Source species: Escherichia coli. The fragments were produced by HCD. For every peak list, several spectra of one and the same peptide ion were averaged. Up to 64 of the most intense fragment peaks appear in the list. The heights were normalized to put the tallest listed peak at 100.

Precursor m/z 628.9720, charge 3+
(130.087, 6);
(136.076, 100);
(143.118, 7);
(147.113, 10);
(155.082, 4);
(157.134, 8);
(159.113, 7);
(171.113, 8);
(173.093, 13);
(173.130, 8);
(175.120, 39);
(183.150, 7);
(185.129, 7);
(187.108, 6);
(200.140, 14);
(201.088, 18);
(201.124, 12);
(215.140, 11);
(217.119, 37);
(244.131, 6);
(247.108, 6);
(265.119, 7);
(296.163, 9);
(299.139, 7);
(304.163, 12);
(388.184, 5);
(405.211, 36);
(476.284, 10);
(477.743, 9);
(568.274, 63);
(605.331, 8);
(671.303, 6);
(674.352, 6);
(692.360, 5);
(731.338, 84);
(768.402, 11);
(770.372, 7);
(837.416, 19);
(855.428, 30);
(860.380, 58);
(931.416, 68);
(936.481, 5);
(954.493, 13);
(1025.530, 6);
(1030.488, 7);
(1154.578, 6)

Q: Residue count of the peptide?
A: It contains 15 residues.

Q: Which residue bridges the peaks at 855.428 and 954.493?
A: gap=99.065; residue=valine (V); residue mass=99.068

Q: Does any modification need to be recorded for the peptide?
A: Nope.

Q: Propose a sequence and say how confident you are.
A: LAKYEYSVAEYYTER (99%)

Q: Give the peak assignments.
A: y1 (175.120), y2 (304.163), y3 (405.211), y4 (568.274), y5 (731.338), y6 (860.380), y7 (931.416), y8 (1030.488), b2 (185.129), b4 (476.284), b5 (605.331), b6 (768.402), b7 (855.428), b8 (954.493), b9 (1025.530), b10 (1154.578), y3-17 (388.184), b7-18 (837.416), b8-18 (936.481), a2 (157.134), int(VA-28) (143.118), int(SV-28) (159.113), int(VA) (171.113), int(AE-28) (173.093), int(SV) (187.108), int(AK) (200.140), int(AE) (201.088), int(YT-18) (247.108), int(YT) (265.119), imm Y (136.076)

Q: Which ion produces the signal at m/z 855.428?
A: m/z 855.428: b7, the first 7 residues (LAKYEYS), charge 1+.

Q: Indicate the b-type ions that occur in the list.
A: b2, b4, b5, b6, b7, b8, b9 and b10.

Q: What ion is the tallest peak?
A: The peak at m/z 136.076 belongs to imm Y, i.e. the immonium ion of tyrosine.

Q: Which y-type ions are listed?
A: y1, y2, y3, y4, y5, y6, y7 and y8.